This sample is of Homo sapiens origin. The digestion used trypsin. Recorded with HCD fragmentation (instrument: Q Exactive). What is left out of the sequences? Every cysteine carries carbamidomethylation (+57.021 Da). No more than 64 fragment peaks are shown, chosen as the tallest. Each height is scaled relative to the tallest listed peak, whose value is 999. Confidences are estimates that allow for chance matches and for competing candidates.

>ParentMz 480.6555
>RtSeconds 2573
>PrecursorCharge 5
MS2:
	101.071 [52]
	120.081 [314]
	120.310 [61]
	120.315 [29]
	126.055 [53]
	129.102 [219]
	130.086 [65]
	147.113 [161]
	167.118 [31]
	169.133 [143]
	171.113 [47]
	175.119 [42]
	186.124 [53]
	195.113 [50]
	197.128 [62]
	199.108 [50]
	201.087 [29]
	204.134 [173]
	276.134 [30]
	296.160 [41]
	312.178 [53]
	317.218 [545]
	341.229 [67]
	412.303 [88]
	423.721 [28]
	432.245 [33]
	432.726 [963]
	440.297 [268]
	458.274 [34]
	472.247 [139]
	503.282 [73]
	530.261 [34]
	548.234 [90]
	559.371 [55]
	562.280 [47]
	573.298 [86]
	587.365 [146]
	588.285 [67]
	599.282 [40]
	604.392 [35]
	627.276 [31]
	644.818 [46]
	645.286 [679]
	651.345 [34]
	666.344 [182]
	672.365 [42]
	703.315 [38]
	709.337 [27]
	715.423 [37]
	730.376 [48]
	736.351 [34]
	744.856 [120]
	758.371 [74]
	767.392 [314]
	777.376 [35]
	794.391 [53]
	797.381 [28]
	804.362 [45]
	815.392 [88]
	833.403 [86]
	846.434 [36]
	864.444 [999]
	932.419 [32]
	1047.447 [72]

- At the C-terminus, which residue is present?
  R, that is, arginine.

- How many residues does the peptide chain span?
  Number of residues: 20.

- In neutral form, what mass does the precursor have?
  Computed: 2398.241 Da. Method: (m/z − 1.00728) × 5.

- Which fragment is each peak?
    175.119 y1
  312.178 y2
  588.285 y4
  703.315 y5
  804.362 y6
  932.419 y7
  1047.447 y8
  644.818 y10 2+
  709.337 y11 2+
  744.856 y12 2+
  794.391 y13 2+
  562.280 y14 3+
  341.229 b3
  440.297 b4
  587.365 b5
  715.423 b6
  412.303 a4
  559.371 a5
  101.071 imm. Q
  120.081 imm. F

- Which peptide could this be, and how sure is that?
  RALVFQPVAELKDQTDFEHR (very strong)

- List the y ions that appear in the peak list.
  y1, y2, y4, y5, y6, y7, y8, y10, y11, y12, y13 and y14.

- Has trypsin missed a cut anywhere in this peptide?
  It contains 2, located after R1 and K12.